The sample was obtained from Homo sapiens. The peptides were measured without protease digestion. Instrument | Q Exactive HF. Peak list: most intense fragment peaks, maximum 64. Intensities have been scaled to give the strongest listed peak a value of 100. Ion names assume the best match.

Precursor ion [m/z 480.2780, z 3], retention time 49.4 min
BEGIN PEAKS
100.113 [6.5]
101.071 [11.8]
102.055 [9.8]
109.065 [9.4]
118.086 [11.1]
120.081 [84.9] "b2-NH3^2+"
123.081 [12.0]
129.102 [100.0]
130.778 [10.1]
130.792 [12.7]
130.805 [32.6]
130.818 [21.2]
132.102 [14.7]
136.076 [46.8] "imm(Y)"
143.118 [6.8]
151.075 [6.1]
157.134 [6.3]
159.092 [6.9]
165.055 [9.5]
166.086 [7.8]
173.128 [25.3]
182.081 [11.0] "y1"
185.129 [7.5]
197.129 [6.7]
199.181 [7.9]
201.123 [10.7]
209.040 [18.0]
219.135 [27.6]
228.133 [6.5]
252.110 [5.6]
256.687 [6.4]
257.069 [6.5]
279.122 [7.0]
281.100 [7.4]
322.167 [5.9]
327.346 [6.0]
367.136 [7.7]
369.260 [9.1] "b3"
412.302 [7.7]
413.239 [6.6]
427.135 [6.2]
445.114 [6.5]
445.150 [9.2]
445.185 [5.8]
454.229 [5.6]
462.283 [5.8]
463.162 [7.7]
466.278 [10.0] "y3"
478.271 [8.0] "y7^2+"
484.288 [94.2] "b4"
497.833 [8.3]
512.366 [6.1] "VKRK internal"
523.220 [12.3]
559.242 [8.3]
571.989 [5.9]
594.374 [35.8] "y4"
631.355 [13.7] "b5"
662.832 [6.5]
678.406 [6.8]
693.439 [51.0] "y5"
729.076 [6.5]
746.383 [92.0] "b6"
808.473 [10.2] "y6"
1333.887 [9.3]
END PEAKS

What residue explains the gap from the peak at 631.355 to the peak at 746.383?
With a residue mass of 115.027, aspartate (D) matches the gap of 115.028.

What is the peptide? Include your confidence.
* RVLDFDVKRKY: 0.99

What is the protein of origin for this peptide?
E3 ubiquitin-protein ligase HUWE1 (HUWE1, Q7Z6Z7), residues 3990 to 4000.